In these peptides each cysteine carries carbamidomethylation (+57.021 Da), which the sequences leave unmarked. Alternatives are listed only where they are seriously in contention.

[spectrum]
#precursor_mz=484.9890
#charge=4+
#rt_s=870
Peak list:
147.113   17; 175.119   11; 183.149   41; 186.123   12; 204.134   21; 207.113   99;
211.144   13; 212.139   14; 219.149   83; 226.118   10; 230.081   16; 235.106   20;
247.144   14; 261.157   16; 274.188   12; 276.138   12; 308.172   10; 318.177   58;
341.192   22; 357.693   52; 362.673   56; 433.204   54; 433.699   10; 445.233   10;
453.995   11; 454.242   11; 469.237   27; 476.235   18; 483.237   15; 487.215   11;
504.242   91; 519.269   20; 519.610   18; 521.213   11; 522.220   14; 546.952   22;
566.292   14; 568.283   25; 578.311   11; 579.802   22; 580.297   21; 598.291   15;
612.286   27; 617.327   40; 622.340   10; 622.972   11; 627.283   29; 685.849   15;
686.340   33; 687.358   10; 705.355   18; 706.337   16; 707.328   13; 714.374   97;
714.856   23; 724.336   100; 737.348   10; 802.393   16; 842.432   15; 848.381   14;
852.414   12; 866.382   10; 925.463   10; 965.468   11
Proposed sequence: AYM[Oxidation]KGPDHGIHPLAN[Deamidated]GGGK - 0.98
Chemical formula: C84H129N25O26S | Monoisotopic mass: 1935.9261 Da | Mass error: +0.4 ppm | Intensity explained: 50% | Backbone bonds with an ion: 13 of 18 | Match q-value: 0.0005 | Source protein: Oil body-associated protein 1A (OBAP1A, Q9ZVY7) | Precursor neutral mass: 1935.927 Da
Peaks accounted for:
y1 147.113
internal PL-CO 183.149
y2-H2O 186.123
y2 204.134
a2 207.113
internal PL 211.144
b2 235.106
y3 261.157
internal M[Oxidation]K 276.138
internal HGI 308.172
y4 318.177
y8++ 357.693
y5 433.204
internal HGIH 445.233
b9++ 487.215
y6 504.242
y16+++ 519.269
y17+++ 568.283
y12++ 579.802
b11++ 612.286
y7 617.327
y14++ 685.849
y15-H2O++ 705.355
y8 714.374

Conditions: Organism: Arabidopsis thaliana. Conditions of this sample: strain: Columbia-0; material: germinating seeds; genotype: wild type; extract: total protein, chloroform/methanol precipitation, tryptic digest. The peptides result from digestion with trypsin. Fragment spectra were generated by HCD and measured on Q Exactive HF.